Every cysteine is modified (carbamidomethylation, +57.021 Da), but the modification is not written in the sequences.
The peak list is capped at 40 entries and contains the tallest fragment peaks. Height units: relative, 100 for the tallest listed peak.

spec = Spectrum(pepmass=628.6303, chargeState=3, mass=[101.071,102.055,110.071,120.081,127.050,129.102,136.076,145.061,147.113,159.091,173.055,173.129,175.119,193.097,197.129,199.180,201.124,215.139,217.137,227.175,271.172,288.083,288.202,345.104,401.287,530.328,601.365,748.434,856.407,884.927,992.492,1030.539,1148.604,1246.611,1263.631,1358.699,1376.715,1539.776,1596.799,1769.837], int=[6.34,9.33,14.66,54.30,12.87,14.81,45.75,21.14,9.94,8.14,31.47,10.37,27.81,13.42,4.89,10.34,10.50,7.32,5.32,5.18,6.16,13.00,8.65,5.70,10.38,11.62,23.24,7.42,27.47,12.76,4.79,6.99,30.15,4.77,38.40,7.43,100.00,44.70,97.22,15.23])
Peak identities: E immonium at 102.055 | F immonium at 120.081 | Y immonium at 136.076 | a2 at 145.061 | b2 at 173.055 | y1 at 175.119 | int. II-CO at 199.180 | int. II at 227.175 | b3 at 288.083 | y2 at 288.202 | b4 at 345.104 | y3 at 401.287 | y4 at 530.328 | y5 at 601.365 | y6 at 748.434 | y15^2 at 884.927 | y9 at 1148.604 | y10-NH3 at 1246.611 | y10 at 1263.631 | y11-H2O at 1358.699 | y11 at 1376.715 | y12 at 1539.776 | y13 at 1596.799
ID: N(+0.98)GDGYIDRDEFAEIIR [firm, 99%]
Calculated mass: 1882.8697 Da; Precursor error: -0.3 ppm; Bonds covered: 13 of 15; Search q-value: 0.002; From protein: Troponin C, skeletal muscle (tnnc2.2, Q9I8U8); Residues: 106-121; Taxon: Danio rerio; Residues the ladder does not order: R8-E10

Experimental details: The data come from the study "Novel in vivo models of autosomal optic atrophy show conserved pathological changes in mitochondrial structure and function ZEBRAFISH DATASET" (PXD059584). Species: Danio rerio. Sample details: material: larval heads. The digest was prepared with trypsin. Measurements were performed with Q Exactive as the instrument. These are deconvoluted peaks, so an ion of higher charge, the precursor included, can appear at its 1+ m/z.